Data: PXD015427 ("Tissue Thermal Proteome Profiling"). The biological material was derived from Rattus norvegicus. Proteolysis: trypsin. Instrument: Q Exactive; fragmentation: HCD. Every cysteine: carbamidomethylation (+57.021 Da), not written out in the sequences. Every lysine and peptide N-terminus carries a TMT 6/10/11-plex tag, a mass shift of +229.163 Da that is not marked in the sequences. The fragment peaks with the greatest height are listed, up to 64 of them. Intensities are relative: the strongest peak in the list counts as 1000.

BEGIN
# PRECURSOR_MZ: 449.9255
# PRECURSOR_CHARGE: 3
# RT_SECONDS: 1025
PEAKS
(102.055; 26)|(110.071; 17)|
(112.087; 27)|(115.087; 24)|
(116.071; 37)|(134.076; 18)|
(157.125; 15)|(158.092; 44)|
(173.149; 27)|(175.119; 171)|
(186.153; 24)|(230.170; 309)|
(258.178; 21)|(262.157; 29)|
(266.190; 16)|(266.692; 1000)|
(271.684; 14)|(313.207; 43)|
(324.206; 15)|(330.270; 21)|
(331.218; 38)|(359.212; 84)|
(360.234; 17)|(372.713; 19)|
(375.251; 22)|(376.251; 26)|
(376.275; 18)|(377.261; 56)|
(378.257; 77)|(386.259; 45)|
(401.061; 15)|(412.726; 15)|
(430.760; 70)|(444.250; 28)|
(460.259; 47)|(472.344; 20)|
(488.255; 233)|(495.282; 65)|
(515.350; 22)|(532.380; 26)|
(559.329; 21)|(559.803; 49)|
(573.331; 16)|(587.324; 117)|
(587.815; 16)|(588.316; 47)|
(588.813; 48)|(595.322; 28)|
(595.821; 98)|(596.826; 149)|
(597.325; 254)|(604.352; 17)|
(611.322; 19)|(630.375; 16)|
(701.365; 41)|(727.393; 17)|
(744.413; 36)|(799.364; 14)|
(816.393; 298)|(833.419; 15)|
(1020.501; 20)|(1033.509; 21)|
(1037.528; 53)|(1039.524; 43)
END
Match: EEVNDKR (confidence 99%)
Molecular formula: C51[13C]8H100N14[15N]2O19
Precursor error: -1.0 ppm
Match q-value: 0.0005
Species: Rattus norvegicus
Residues whose order the peaks leave open: none
Interpreted peaks: 175.119 = y1 | 532.380 = y2 | 266.692 = y2(2+) | 324.206 = y3(2+) | 430.760 = y5(2+) | 495.282 = y6(2+) | 359.212 = b1 | 488.255 = b2 | 587.324 = b3 | 701.365 = b4 | 816.393 = b5 | 158.092 = y1-NH3 | 515.350 = y2-NH3 | 258.178 = y2-NH3(2+) | 630.375 = y3-NH3 | 744.413 = y4-NH3 | 372.713 = y4-NH3(2+) | 799.364 = b5-NH3 | 331.218 = a1 | 460.259 = a2 | 559.329 = a3 | 444.250 = precursor-NH3(3+) | 102.055 = immonium E | 112.087 = immonium R-NH3 | 230.170 = whole tag